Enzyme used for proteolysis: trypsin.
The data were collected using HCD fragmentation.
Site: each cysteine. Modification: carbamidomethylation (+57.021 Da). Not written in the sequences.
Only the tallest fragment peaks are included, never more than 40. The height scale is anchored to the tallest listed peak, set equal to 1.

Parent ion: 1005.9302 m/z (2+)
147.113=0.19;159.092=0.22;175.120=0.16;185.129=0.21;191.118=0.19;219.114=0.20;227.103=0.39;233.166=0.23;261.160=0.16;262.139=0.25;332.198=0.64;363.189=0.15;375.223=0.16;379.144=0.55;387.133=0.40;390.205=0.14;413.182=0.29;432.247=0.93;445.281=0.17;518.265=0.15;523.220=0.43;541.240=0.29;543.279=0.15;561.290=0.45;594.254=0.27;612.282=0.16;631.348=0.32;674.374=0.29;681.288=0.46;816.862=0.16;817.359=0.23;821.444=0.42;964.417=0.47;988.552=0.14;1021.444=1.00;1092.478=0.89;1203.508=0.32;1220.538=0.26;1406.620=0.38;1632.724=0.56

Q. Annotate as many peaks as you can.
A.
| m/z | ion |
|---|---|
| 147.113 | y(1) |
| 363.189 | y(3) |
| 523.220 | y(4) |
| 594.254 | y(5) |
| 681.288 | y(6) |
| 964.417 | y(8) |
| 1021.444 | y(9) |
| 1092.478 | y(10) |
| 1220.538 | y(11) |
| 1406.620 | y(12) |
| 1632.724 | y(14) |
| 816.862 | y(14)++ |
| 219.114 | b(2) |
| 379.144 | b(3) |
| 1203.508 | y(11)-NH3 |
| 191.118 | a(2) |
| 227.103 | int. PE |
| 387.133 | int. CPE |
| 413.182 | int. PEW |
| 541.240 | int. PEWQ |
| 612.282 | int. PEWQA |
| 159.092 | imm(W) |
| 817.359 | y(14)++ iso1 |

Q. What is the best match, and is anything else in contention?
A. FACPEWQAGPWSACSEK 0.99

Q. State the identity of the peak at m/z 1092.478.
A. That's y(10) at m/z 1092.478, in other words the last 10 residues (AGPWSACSEK), charge 1+.

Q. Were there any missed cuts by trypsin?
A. Zero.

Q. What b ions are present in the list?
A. b2 and b3.

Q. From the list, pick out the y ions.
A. y1, y3, y4, y5, y6, y8, y9, y10, y11, y12 and y14.